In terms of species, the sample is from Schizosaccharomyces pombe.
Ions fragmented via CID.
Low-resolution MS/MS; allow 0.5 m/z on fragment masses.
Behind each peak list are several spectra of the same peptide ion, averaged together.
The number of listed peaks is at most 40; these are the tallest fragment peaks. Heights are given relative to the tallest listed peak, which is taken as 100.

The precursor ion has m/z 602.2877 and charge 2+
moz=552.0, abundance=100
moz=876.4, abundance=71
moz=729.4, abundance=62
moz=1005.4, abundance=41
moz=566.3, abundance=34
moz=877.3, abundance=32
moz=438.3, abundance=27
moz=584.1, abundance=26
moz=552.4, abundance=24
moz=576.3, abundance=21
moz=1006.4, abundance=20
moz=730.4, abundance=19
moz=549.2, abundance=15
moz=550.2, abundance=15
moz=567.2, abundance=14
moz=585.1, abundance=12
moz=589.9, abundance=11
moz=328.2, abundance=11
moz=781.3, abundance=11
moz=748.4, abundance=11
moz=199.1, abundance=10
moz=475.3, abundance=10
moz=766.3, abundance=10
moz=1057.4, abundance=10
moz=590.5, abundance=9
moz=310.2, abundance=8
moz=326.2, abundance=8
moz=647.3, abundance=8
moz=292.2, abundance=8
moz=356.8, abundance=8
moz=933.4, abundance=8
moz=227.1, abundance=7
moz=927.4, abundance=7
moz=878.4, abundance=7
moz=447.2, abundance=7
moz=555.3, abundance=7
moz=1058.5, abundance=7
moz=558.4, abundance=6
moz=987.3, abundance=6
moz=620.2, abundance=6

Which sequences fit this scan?
TPEFYQYQK, probability 99%

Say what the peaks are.
  199.1 b2
  310.2 b3-H2O
  328.2 b3
  438.3 y3
  447.2 a4
  475.3 b4
  549.2 y4-NH3
  552.0 y8 2+
  566.3 y4
  567.2 y4 iso1
  620.2 b5-H2O
  729.4 y5
  730.4 y5 iso1
  748.4 b6-H2O
  766.3 b6
  876.4 y6
  877.3 y6 iso1
  1005.4 y7
  1006.4 y7 iso1
  1057.4 b8
  1058.5 b8 iso1

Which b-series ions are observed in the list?
b2, b3, b4, b6 and b8.

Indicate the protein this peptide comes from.
Serine hydroxymethyltransferase, mitochondrial (shm2, Q10104), residues 328 to 336.

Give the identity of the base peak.
Ion: y8 2+. m/z: 552.0. Corresponds to the last 8 residues (PEFYQYQK), charge 2+.

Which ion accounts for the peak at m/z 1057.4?
Identity of m/z 1057.4: b8 - the first 8 residues (TPEFYQYQ), charge 1+.